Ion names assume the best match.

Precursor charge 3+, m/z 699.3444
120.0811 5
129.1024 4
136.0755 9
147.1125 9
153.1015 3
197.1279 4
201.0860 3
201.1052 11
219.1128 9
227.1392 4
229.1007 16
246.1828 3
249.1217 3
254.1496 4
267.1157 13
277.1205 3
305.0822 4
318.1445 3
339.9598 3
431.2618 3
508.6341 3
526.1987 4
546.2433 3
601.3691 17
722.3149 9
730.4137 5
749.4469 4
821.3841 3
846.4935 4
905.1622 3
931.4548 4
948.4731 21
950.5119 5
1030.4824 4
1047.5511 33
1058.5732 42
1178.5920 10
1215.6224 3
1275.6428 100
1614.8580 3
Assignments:
- 147.1125: y1
- 246.1828: y2
- 431.2618: y4
- 601.3691: y6
- 730.4137: y7
- 948.4731: y8
- 1047.5511: y9
- 1178.5920: y10
- 1275.6428: y11
- 526.1987: b5
- 722.3149: b7
- 821.3841: b8
- 129.1024: y1-H2O
- 931.4548: y8-NH3
- 267.1157: a2
- 197.1279: internal PV
- 201.1052: internal PM-CO
- 229.1007: internal PM
- 254.1496: internal GPV
- 318.1445: internal VW[Dioxidation]
- 546.2433: internal PMVW[Dioxidation]
- 136.0755: imm. Y
Peptide candidates:
1. YMSSGPVVPMVW[Dioxidation]EGLNAVK - 90%
Mods: dioxidation on W12
Molecular formula: C94H146N22O28S2
Monoisotopic mass: 2095.0118 Da
Backbone bonds with an ion: 11 of 18
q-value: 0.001
Measured neutral mass: 2095.011 Da

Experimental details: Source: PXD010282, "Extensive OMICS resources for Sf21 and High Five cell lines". Species listed for the study: Spodoptera frugiperda and Trichoplusia ni. Recorded for this sample: strain: High Five; material: cells; extract: tryptic peptides, high pH reversed-phase prefractionated; method: MaxQuant Andromeda peak list, HCD FTMS. The proteins were cleaved with trypsin. Charge deconvolution was applied to those fragments whose charge was readable.